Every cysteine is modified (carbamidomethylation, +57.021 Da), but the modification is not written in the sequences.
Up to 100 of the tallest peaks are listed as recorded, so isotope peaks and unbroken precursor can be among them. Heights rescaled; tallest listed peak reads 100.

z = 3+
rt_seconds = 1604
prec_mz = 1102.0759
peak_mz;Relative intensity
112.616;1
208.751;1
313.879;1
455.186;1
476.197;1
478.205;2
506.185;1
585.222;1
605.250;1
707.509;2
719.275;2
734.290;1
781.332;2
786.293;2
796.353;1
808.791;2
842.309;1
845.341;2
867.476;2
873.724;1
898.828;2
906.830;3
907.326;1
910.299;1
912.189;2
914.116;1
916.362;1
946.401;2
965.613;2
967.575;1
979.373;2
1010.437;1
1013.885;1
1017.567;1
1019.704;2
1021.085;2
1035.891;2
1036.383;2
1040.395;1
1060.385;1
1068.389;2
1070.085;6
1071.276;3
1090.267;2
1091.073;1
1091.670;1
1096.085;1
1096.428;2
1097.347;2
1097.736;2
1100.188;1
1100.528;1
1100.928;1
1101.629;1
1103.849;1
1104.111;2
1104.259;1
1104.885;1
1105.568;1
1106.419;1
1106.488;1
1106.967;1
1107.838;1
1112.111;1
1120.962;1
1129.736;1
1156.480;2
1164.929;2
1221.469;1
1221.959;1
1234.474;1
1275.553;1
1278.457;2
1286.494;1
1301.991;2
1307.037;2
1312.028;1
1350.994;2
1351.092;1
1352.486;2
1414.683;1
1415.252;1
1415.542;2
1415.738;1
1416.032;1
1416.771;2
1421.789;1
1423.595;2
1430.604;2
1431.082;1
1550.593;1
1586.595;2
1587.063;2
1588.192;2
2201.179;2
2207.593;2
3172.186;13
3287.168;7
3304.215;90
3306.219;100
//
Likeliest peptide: S(+79.97)RDEDNDEDEERLEEEEQNEEEEVDN 90%
Mods: phosphorylation on S1
Precursor mass error: +2.7 ppm
Intensity explained: 10%
Backbone bonds with an ion: 9 of 25
Protein match: DNA polymerase epsilon subunit 3 (POLE3, Q9NRF9)
Neutral mass: 3303.206 Da
Stretches of unproven order: S1-E10, E11-L13, E17-N19, E23-D25
Ions assigned: y4 = 476.197; b5-H3PO4 = 585.222; y5 = 605.250; y6 = 734.290; b13++ = 842.309; y7-H2O = 845.341; b14++ = 906.830; b14++ 13C = 907.326; y16++ = 1010.437; b16++ = 1035.891; b16++ 13C = 1036.383; precursor-H2O+++ = 1096.085; precursor-NH3+++ = 1096.428; b19++ = 1221.469; y10 = 1234.474; b25++ = 1586.595; b25 = 3172.186

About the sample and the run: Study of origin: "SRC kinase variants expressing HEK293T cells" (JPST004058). The sample under study is from Homo sapiens. The protease used was trypsin.